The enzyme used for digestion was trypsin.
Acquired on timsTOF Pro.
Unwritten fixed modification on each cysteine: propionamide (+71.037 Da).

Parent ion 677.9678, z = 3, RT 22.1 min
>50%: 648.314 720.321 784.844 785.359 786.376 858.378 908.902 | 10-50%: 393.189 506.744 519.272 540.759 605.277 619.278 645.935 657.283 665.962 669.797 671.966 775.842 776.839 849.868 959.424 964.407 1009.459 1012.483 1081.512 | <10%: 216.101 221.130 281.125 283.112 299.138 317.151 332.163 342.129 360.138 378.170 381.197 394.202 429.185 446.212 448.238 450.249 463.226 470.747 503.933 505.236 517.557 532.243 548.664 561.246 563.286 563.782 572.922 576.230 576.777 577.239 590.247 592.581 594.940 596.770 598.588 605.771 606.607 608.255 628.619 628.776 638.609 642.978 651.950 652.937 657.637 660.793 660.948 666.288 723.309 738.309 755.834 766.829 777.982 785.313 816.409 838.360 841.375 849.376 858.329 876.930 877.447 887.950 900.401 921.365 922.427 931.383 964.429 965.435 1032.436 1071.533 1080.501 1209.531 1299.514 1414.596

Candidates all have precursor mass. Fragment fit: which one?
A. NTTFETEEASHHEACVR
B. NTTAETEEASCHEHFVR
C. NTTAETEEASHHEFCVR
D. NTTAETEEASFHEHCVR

A, i.e. NTTFETEEASHHEACVR. How many b and y ions match? 19 for A, 6 for B, 7 for C and 7 for D.

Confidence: firm, 99%
Annotation: y12++ (720.321) | y13++ (784.844) | y14++ (858.378) | y15++ (908.902) | y5+ (648.314) | y10++ (605.277) | y4+ (519.272) | y11++ (669.797) | y13-H2O++ (775.842) | precursor-H2O+++ (671.966) | y14-NH3++ (849.868) | y9++ (540.759) | y8+ (1009.459) | y6++ (393.189) | y16++ (959.424) | y9+ M+1 (1081.512) | y11-H2O++ (660.793) | internal ETE (360.138) | b3-H2O+ (299.138) | y7+ (922.427) | y9+ (1080.501) | b3+ (317.151) | y14-H2O++ (849.376) | internal TFE (378.170) | y8++ (505.236) | b2+ (216.101) | y10+ (1209.531) | y3+ (448.238) | y10-NH3++ (596.770) | b5-NH3+ (576.230) | y9-NH3++ (532.243) | internal ETE-H2O (342.129)